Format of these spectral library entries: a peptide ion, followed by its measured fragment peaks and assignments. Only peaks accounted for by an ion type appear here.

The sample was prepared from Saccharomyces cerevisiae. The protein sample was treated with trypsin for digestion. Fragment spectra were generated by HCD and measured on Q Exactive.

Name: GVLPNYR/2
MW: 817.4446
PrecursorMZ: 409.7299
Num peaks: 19
70.066 150 P immonium
72.081 168 V immonium
86.097 999 L/I immonium
129.102 542 a2
136.075 36 Y immonium
157.097 275 b2
175.119 88 y1
212.102 50 PN internal
266.629 21 y4-NH3++
270.181 27 b3
275.142 297 y4++
331.683 41 y5++
338.182 25 y2
375.167 18 PNY internal
435.197 20 y3-NH3
452.224 84 y3
532.250 45 y4-NH3
549.276 778 y4
662.359 115 y5
Probability correct: 98%